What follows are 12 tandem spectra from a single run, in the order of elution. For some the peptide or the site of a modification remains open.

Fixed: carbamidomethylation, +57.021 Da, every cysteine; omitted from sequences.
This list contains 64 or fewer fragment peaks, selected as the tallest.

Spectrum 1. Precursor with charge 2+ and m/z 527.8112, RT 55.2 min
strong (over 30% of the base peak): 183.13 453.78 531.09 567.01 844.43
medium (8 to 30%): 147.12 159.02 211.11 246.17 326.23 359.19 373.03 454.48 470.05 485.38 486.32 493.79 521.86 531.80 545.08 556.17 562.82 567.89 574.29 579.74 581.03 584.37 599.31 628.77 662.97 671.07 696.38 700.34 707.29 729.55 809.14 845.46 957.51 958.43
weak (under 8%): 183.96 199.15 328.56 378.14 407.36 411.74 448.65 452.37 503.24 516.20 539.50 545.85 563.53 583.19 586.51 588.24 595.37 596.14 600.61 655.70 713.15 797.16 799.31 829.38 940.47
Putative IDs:
#1 PIDQEILVK (prob. 0.99)
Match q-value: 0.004; From protein: Transketolase, pyridine binding domain protein (HMPREF0389_01124, D6GQZ6); Location: 226-234
Matched peaks: y1+ at 147.12; a2+ at 183.13; b2+ at 211.11; y2+ at 246.17; b3+ at 326.23; y3+ at 359.19; b5+ at 583.19; y5-NH3+ at 584.37; b6+ at 696.38; y6+ at 729.55; y7+ at 844.43; y7+ 13C at 845.46; y8-NH3+ at 940.47; y8+ at 957.51; y8+ 13C at 958.43

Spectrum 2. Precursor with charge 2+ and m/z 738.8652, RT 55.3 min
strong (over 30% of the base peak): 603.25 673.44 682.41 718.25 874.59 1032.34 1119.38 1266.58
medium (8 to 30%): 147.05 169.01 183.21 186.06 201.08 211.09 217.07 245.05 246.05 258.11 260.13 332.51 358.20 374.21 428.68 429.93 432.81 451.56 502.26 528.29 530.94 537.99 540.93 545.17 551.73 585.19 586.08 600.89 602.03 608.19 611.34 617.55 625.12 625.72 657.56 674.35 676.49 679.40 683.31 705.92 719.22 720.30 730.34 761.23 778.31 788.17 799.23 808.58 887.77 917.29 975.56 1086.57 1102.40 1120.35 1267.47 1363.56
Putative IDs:
#1 IPFSNTVDTPEEK (prob. 0.99)
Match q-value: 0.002; From protein: R-phenyllactate dehydratase, medium subunit (fldB, D6GTN5); Location: 156-168
Matched peaks: y1+ at 147.05; a2+ at 183.21; b2+ at 211.09; y2-H2O+ at 258.11; b3+ at 358.20; y4+ at 502.26; y5-H2O+ at 585.19; y5+ at 603.25; y12-H2O++ at 673.44; y12++ at 682.41; y6+ at 718.25; y6+ 13C at 719.22; b9+ at 975.56; y9+ at 1032.34; y10-NH3+ at 1102.40; y10+ at 1119.38; y10+ 13C at 1120.35; y11+ at 1266.58; y11+ 13C at 1267.47; y12+ at 1363.56

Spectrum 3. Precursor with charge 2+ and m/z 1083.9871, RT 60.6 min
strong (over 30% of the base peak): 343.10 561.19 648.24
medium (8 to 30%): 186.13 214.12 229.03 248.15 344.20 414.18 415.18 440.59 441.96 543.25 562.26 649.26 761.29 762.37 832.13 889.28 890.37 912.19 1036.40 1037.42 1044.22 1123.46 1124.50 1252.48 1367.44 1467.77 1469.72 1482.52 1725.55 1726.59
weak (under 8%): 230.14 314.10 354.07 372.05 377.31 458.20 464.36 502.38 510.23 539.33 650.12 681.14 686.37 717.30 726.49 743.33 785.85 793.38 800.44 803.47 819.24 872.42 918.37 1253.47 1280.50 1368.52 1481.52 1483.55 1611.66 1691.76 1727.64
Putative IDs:
#1 VENVNEDN(deam)ESFQLSPSETK (prob. 0.90)
#2 VENVNEDNESFQ(deam)LSPSETK (prob. 0.05)
The doubt is over which residue is modified.
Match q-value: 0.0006; From protein: Copper amine oxidase domain protein (HMPREF0389_01545, D6GTV6); Location: 182-200
Matched peaks, taking the likeliest candidate: b2+ at 229.03; y2+ at 248.15; b3+ at 343.10; a4+ at 414.18; b4+ at 441.96; y5-H2O+ at 543.25; y5+ at 561.19; y5+ 13C at 562.26; y6+ at 648.24; y6+ 13C at 649.26; y7-H2O+ at 743.33; y7+ at 761.29; y8-NH3+ at 872.42; y8+ at 889.28; y8+ 13C at 890.37; y9+ at 1036.40; y9+ 13C at 1037.42; b9+ at 1044.22; y10+ at 1123.46; y10+ 13C at 1124.50; y11+ at 1252.48; y11+ 13C at 1253.47; y12+ at 1367.44; y12+ 13C at 1368.52; y13+ at 1482.52; y13+ 13C at 1483.55; y14+ at 1611.66; y15+ at 1725.55; y15+ 13C at 1726.59

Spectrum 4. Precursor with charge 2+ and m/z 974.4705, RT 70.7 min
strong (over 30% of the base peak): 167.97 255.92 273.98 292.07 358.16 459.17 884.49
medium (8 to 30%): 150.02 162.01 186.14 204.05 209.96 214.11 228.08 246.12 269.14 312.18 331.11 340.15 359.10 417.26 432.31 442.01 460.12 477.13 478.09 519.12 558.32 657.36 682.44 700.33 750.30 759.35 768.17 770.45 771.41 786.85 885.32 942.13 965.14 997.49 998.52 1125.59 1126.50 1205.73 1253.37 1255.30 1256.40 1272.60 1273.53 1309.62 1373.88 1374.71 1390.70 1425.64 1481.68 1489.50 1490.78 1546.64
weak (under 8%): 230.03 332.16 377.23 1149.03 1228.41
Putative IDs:
#1 TN(deam)DAGDTM(ox)QLNLVVTPNK (prob. 0.85)
#2 TNDAGDTM(ox)Q(deam)LNLVVTPNK (prob. 0.05)
The doubt is over which residue is modified.
From protein: Copper amine oxidase domain protein (HMPREF0389_01546, D6GTV7); Location: 343-360
Matched peaks, taking the likeliest candidate: y3-H2O+ at 340.15; y3+ at 358.16; y3+ 13C at 359.10; y4+ at 459.17; b5+ at 460.12; y5+ at 558.32; y6+ at 657.36; y7+ at 770.45; y8+ at 884.49; y8+ 13C at 885.32; y9+ at 997.49; y9+ 13C at 998.52; y10+ at 1125.59; y10+ 13C at 1126.50; y11+ at 1272.60; b12-H2O+ at 1273.53; b13+ at 1390.70; b14+ at 1489.50

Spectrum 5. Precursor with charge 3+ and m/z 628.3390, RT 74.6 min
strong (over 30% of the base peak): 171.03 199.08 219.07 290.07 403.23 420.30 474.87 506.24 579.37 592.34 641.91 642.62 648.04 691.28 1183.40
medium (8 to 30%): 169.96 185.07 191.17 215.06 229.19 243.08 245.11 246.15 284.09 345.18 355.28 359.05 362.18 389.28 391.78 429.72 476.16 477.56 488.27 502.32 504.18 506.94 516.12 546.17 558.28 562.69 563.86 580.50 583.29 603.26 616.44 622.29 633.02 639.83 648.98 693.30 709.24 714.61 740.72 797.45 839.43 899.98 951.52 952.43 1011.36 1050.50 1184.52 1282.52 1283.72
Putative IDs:
#1 FAALVVVGDGN(deam)GHVALGTGK (prob. 0.98)
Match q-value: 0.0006; From protein: Small ribosomal subunit protein uS5 (rpsE, D6GQ55); Location: 35-54
Matched peaks: a2+ at 191.17; b2+ at 219.07; b3+ at 290.07; y4-NH3+ at 345.18; y4+ at 362.18; y8++ at 391.78; b4+ at 403.23; y9++ at 420.30; y5+ at 474.87; y10++ at 477.56; b5+ at 502.32; y11++ at 506.24; y6+ at 546.17; y12++ at 563.86; y19+++ at 579.37; b6-H2O+ or y13-H2O++ at 583.29; y13++ at 592.34; p-H2O+++ at 622.29; y14++ at 641.91; y15++ at 691.28; y16++ at 740.72; y17++ at 797.45; y9+ at 839.43; y11+ at 1011.36; y13+ at 1183.40; y13+ 13C at 1184.52; y14+ at 1282.52; y14+ 13C at 1283.72

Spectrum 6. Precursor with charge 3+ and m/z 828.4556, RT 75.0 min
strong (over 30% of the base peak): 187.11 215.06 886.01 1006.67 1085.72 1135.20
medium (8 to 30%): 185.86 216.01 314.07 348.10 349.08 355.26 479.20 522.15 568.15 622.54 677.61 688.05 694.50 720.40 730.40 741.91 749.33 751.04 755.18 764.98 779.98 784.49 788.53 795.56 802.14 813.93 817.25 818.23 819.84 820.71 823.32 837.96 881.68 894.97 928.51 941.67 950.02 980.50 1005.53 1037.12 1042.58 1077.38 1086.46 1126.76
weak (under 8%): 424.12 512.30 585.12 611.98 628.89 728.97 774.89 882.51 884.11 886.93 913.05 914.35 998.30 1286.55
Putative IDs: no reliable match

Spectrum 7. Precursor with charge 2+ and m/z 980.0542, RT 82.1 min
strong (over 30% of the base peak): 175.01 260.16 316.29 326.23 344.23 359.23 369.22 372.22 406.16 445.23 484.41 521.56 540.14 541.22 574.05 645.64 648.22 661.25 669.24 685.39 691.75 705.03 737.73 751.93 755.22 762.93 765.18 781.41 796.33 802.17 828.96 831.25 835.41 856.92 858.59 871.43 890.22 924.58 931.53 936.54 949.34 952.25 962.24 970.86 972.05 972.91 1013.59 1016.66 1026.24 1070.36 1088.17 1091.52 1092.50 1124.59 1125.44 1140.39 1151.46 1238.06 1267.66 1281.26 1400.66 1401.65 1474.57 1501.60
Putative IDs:
#1 IETLTYILSQTHIQAVK selected as M+1 (prob. 0.99)
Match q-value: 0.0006; From protein: Probable cytosol aminopeptidase (pepA, D6GTC0); Location: 145-161
Matched peaks: a3+ at 316.29; b3+ at 344.23; y4+ at 445.23; y7+ at 796.33; y15++ at 858.59; y8+ at 924.58; p-H2O++ at 970.86; y10+ at 1124.59; y10+ 13C at 1125.44; y12+ or b12+ at 1400.66; y13+ at 1501.60

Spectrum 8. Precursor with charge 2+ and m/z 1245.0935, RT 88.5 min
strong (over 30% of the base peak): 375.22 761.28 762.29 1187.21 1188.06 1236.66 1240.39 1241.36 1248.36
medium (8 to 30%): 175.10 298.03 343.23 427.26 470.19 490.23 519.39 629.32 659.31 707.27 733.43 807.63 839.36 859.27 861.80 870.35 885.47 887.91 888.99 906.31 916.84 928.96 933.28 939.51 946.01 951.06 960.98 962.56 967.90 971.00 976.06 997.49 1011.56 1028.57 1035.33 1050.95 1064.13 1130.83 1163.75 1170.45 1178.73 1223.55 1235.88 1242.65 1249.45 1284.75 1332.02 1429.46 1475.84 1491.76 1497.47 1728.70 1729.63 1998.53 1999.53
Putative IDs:
#1 DRVPMVWIQDTTGIDVGDDAER selected as M+1 (prob. 0.90)
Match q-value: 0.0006; From protein: Glutaconyl-CoA decarboxylase subunit alpha (gcdA, D6GTN3); Location: 404-425
Matched peaks: y1+ at 175.10; a3+ at 343.23; y3+ at 375.22; y4+ at 490.23; y7+ at 761.28; y7+ 13C at 762.29; y8-NH3+ at 859.27; b8+ at 997.49; y21++ at 1187.21; b10-NH3+ at 1223.55; p-H2O++ at 1235.88; b10+ at 1240.39; y12+ at 1248.36; y12+ 13C at 1249.45; y14+ at 1491.76

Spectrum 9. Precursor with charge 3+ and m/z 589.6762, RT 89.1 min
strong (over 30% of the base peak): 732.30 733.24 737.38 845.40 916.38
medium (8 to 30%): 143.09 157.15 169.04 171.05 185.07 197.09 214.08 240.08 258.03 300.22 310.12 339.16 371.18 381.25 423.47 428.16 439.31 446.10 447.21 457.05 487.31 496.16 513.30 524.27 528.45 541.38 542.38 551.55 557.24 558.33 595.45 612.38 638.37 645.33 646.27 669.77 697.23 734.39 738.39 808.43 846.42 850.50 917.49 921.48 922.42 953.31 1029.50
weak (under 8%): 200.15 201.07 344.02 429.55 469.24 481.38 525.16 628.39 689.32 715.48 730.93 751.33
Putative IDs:
#1 GLEQIPVIAISAQGIEK selected as M+1 (prob. 0.99)
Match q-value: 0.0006; From protein: CoA-substrate-specific enzyme activase (HMPREF0389_01193, D6GSV6); Location: 1106-1122
Matched peaks: a2+ at 143.09; b2+ at 171.05; b3+ at 300.22; y3-H2O+ at 371.18; y8++ at 423.47; b4+ at 428.16; y4+ at 446.10; b5+ at 541.38; y5-NH3+ at 557.24; y6-NH3+ at 628.39; b6+ at 638.37; y6+ at 645.33; y6+ 13C at 646.27; y13++ at 669.77; b14++ at 689.32; y7+ at 732.30; y7+ 13C at 733.24; b7+ at 737.38; b7+ 13C at 738.39; y8+ at 845.40; y8+ 13C at 846.42; b8+ at 850.50; y9+ at 916.38; y9+ 13C at 917.49; b9+ at 921.48; y10+ at 1029.50

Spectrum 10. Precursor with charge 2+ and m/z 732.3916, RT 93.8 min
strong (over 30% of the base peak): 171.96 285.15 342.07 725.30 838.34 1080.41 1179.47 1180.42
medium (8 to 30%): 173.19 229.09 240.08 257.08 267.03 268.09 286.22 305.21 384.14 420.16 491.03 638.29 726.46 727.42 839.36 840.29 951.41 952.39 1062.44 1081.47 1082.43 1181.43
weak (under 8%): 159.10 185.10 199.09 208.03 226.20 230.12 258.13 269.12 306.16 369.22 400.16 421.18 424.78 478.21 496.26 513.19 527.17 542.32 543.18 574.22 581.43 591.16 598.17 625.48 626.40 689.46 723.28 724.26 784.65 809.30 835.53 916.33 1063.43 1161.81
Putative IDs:
#1 NGIVELLSFAN(deam)GTK (prob. 0.95)
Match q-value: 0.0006; From protein: Asp23/Gls24 family envelope stress response protein (HMPREF0389_00869, D6GQ94); Location: 42-55
Matched peaks: b2+ at 171.96; a3+ at 257.08; b3-H2O+ at 267.03; b3+ at 285.15; y3+ at 305.21; b4+ at 384.14; y4+ at 420.16; y5+ at 491.03; b5-NH3+ at 496.26; b5+ at 513.19; a6+ at 598.17; b6+ at 626.40; y6+ at 638.29; p-H2O++ at 723.28; y7+ at 725.30; y7+ 13C at 726.46; b8-NH3+ at 809.30; y8+ at 838.34; y8+ 13C at 839.36; y9+ at 951.41; y9+ 13C at 952.39; y10-H2O+ at 1062.44; y10+ at 1080.41; y10+ 13C at 1081.47; y11+ at 1179.47

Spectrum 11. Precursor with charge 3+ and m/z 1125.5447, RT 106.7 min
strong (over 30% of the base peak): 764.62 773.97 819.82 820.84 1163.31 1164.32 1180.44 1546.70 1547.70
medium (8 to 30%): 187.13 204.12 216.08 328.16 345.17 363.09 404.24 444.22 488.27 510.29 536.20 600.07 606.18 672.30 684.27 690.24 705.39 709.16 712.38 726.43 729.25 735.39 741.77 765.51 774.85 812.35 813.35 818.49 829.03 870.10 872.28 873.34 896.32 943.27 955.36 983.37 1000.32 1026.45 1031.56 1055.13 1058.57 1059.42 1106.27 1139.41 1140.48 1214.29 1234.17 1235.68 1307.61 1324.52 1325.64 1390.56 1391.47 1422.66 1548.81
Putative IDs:
#1 SQEVSLVEADREIVTVVENIYQCSDFTDK selected as M+1 (prob. 0.98)
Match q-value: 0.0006; From protein: C4-type zinc ribbon domain-containing protein (HMPREF0389_00519, D6GSG1); Location: 60-88
Matched peaks: b2+ at 216.08; b3+ at 345.17; y3+ at 363.09; b4+ at 444.22; y4+ at 510.29; b12++ at 672.30; y6+ at 712.38; b15-H2O++ at 819.82; b15++ at 829.03; y7+ or b8+ at 872.28; b9+ at 943.27; y8-NH3+ or b18-H2O++ at 983.37; y8+ at 1000.32; b10+ at 1058.57; b20++ at 1106.27; y9+ at 1163.31; y9+ 13C at 1164.32; b12-H2O+ at 1325.64; y11+ at 1390.56; y24++ at 1422.66

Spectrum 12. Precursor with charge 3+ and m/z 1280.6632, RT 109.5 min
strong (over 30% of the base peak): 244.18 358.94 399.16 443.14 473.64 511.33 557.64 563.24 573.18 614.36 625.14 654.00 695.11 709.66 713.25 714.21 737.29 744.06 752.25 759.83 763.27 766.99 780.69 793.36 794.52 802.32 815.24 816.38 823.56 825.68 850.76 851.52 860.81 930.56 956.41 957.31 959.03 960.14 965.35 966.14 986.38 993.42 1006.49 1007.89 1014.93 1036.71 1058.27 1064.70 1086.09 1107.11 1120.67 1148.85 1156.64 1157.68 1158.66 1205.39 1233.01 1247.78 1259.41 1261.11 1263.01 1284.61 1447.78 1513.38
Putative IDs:
#1 LGANHPM(ox)GPLELGDLIGLDVVLAIMDVLYTEFGDPK selected as M+1 (prob. 0.90)
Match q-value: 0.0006; From protein: 3-hydroxybutyryl-CoA dehydrogenase (HMPREF0389_00746, D6GPX3); Location: 217-252
Matched peaks: y2+ at 244.18; y3+ at 358.94; y5+ at 563.24; b7+ at 737.29; y7+ at 793.36; y8+ at 956.41; b19++ at 965.35; b20++ at 1014.93; b21++ at 1064.70; b23++ at 1156.64

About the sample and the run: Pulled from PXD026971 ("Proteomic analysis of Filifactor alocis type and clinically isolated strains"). The sample was taken from Filifactor alocis. Conditions of this sample: material: cells; medium: fastidious anaerobe agar; time: 3 days; extract: tryptic digest (PreOmics iST). Protein cleavage by trypsin. Peptides were fragmented with HCD and the spectra were recorded on Orbitrap Fusion. Fragments were measured at unit resolution, so match them within 0.5 m/z.